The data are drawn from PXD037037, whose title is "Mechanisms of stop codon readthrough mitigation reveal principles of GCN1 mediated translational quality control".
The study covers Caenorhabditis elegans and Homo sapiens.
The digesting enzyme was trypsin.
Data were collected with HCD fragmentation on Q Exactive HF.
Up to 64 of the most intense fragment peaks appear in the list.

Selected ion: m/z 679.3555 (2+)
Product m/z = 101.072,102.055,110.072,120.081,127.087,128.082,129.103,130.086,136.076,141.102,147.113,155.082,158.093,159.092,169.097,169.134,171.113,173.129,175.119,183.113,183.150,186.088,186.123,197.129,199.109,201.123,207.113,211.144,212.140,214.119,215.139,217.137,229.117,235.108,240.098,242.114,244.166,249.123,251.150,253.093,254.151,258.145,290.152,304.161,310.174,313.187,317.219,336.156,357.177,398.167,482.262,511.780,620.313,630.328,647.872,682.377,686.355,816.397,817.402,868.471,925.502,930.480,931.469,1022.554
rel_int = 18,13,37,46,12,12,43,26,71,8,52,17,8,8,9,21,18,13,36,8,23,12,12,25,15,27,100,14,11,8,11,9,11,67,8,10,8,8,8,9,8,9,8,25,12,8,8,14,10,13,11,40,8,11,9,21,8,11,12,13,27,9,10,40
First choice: SFTPGSVSLTAYK
ID confidence: 99%
Competing matches: none
Mods: none | Formula: C62H96N14O20 | Precursor mass error: +2.9 ppm | Share of listed intensity explained: 61% | Protein match: Pre-mRNA-splicing factor 8 homolog (prp-8, P34369) | Residues: 2210-2222 | Protein's organism: Caenorhabditis elegans | Termini: one end was not made by the enzyme | Residues whose order the peaks leave open: S1-F2, S6-V7, S8-L9, T10-A11
Fragment annotation:
147.11 y(1)
310.17 y(2)
482.26 y(4)
682.38 y(6)
868.47 y(8)
925.50 y(9)
1022.55 y(10)
511.78 y(10)^2
235.11 b(2)
336.16 b(3)
129.10 y(1)-H2O
130.09 y(1)-NH3
207.11 a(2)
127.09 int(PG-CO)
155.08 int(PG)
171.11 int(TP-CO)
173.13 int(SL-CO)
183.11 int(SL-H2O)
197.13 int(LT-H2O)
199.11 int(TP)
201.12 int(SL)
215.14 int(LT)
242.11 int(PGS)
249.12 int(FT)
120.08 imm. F
136.08 imm. Y